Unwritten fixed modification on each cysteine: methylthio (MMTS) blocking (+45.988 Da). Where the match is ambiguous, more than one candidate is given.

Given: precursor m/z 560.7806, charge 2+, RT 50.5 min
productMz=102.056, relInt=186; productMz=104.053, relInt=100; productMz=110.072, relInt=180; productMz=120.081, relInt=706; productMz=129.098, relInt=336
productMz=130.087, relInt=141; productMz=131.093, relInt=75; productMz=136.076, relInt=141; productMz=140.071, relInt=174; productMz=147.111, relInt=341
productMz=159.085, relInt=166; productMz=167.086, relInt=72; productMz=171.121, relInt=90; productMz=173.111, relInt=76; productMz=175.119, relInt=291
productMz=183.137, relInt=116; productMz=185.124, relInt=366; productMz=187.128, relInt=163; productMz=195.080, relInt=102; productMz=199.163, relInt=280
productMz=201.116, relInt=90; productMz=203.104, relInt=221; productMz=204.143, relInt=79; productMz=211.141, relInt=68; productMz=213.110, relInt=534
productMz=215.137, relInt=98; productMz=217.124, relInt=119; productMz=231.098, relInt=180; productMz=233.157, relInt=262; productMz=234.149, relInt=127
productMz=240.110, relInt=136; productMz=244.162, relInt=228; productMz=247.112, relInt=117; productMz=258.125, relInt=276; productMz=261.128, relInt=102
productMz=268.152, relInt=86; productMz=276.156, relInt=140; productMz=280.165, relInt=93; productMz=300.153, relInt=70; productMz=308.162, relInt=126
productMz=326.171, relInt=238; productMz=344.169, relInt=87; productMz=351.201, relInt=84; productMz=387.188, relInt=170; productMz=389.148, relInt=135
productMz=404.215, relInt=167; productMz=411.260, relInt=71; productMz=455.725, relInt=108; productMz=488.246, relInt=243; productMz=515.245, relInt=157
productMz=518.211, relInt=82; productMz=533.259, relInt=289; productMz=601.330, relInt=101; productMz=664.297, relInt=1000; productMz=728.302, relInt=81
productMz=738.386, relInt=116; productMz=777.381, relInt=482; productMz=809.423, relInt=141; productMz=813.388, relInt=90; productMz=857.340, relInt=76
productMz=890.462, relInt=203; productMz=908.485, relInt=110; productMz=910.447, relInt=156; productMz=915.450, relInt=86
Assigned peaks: 147.111 y1, 276.156 y2, 404.215 y3, 533.259 y4, 664.297 y5, 777.381 y6, 890.462 y7, 231.098 b2, 130.087 y1-NH3, 387.188 y3-NH3, 515.245 y4-H2O, 258.125 y4-H2O²⁺, 326.171 b3-H2O, 102.056 a1, 203.104 a2, 389.148 int MEQ, 104.053 M immonium
ID: ETLIMEQEK
Match probability: 99%
Modifications: none
Chemical formula: C47H81N11O18S
Theoretical neutral mass: 1119.5482 Da
Share of listed intensity explained: 38%
Bond coverage: 7 of 8
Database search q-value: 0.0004
Source protein: Protein phosphatase 1 regulatory subunit 12A (PPP1R12A, Q90623)
Taxon: Gallus gallus
Precursor neutral mass: 1119.547 Da
Stretches of unproven order: E1-T2
Probably mixed in: VLVAHIPSER, 2+, precursor 560.83. Ions: 175.119 y1, 488.246 y4, 601.330 y5, 738.386 y6, 809.423 y7

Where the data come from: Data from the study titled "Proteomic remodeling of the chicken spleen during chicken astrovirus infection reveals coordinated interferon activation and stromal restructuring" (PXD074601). The sample was sourced from Gallus gallus. Spleen homogenized in SDS buffer, FASP digestion with trypsin/LysC after TCEP reduction and MMTS alkylation; nanoAcquity UPLC RP-18 160 min gradient, Q Exactive, data-dependent top-12 MS/MS, label-free quantification. Sample conditions: strain: specific-pathogen-free White Leghorn; material: spleen; time: 4 days post-infection. The digestion used trypsin. The mass spectrometer was Q Exactive.